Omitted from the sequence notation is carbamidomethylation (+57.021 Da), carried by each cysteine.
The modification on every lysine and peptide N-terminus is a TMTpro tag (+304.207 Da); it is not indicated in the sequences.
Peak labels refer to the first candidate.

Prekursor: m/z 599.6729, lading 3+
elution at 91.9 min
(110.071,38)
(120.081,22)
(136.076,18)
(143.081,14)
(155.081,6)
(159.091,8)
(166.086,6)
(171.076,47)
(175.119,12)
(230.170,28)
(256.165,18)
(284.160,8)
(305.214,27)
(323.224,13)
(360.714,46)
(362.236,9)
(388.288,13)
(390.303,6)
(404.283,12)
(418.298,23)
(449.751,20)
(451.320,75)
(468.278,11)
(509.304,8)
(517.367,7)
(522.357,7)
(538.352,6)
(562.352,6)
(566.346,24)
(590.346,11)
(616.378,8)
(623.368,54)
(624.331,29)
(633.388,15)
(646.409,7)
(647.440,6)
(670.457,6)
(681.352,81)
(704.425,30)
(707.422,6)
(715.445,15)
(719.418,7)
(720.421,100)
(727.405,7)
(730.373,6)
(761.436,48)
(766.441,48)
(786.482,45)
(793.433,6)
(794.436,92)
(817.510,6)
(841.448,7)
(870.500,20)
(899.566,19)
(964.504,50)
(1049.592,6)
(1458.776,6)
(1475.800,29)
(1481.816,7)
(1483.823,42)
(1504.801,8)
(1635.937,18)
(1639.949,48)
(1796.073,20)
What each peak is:
- y_1, 451.320
- y_2, 566.346
- y_3, 623.368
- y_4, 720.421
- y_4(2+), 360.714
- b_1, 362.236
- b_2, 509.304
- b_3, 624.331
- b_4, 681.352
- b_5, 794.436
- b_7, 964.504
- a_5, 766.441
- internal P(+15.99)G-28, 143.081
- internal PG, 155.081
- internal P(+15.99)G, 171.076
- internal GLP(+15.99), 284.160
- imm F, 120.081
- intact tag, 305.214
Candidate sequences:
1. GFDGLP(+15.99)GLPGDK (medium, 75%)
Neutral mass: 1795.997 Da

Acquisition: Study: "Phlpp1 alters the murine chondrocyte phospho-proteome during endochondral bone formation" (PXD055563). Sampled organism(s): Mus musculus. Sample details: material: chondrocytes; extract: total protein (unenriched); fraction: 06. Digested with trypsin. Acquired on Orbitrap Fusion Lumos.